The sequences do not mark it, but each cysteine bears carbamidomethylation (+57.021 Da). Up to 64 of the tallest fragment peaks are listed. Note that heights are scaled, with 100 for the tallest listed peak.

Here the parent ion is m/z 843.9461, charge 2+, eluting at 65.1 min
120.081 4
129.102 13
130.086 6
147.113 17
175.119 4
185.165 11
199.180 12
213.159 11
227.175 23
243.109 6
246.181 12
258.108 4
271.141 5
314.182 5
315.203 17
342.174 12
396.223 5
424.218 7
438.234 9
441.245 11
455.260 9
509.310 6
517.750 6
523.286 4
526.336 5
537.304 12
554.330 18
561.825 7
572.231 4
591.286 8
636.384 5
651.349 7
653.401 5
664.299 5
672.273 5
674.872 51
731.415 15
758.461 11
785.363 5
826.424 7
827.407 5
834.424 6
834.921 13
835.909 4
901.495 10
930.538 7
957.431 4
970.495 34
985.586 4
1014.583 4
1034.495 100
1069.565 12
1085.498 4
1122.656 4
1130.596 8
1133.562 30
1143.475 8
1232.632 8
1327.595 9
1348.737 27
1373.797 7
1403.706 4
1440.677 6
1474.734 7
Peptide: IVAGNVVPLM(ox)TSEGQR - 90%
Formula: C71H123N21O24S | Calculated mass: 1685.8771 Da | Error: +0.4 ppm | Residues the ladder does not order: I1-V2, G4-N5, P8-Q15
Peaks accounted for:
175.119 y1
1034.495 y9
517.750 y9(2+)
1133.562 y10
1232.632 y11
1403.706 y13
1474.734 y14
213.159 b2
455.260 b5
554.330 b6
653.401 b7
970.495 y9-64
1069.565 y10-64
438.234 b5-17
537.304 b6-17
185.165 a2
526.336 a6
243.109 int. AGN
271.141 int. GNV

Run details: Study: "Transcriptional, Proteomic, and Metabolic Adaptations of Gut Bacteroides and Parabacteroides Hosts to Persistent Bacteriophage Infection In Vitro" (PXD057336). The protease here was trypsin. The fragmentation method was HCD, and the measurements were made on Orbitrap Exploris 480.